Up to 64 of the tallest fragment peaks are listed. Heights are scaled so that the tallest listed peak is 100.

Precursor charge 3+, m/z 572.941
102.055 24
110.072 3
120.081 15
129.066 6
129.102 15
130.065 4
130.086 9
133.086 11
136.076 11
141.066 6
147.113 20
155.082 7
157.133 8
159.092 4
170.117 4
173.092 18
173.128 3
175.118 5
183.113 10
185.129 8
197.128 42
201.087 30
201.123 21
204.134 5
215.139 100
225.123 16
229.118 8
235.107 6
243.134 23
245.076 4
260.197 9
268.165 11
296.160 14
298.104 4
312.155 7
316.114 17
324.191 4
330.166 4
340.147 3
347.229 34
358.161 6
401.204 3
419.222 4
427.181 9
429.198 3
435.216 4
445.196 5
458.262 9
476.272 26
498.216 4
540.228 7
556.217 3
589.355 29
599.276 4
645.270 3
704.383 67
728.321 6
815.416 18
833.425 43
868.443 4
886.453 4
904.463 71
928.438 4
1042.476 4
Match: EVLADFNSIEHEEGK - strong
Formula: C74H113N19O28
Theoretical neutral mass: 1715.8002 Da
Matched intensity: 16%
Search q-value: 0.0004
Neutral mass: 1715.801 Da
Order taken from the database: E1-V2, L3-F6, S8-I9, H11-E13
Explained peaks:
102.055	a1+
110.072	Imm-H
120.081	Imm-F
129.102	y1-H2O+
130.086	y1-NH3+
147.113	y1+
201.123	a2+
204.134	y2+
229.118	b2+
324.191	b3-H2O+
445.196	y4-NH3+
599.276	y5+
728.321	y6+
928.438	y8+
1042.476	y9+

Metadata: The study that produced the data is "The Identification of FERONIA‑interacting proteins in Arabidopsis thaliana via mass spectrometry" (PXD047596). Material from Arabidopsis thaliana was analysed. Digestion was done with trypsin. MS/MS on Q Exactive HF-X, fragmentation by HCD.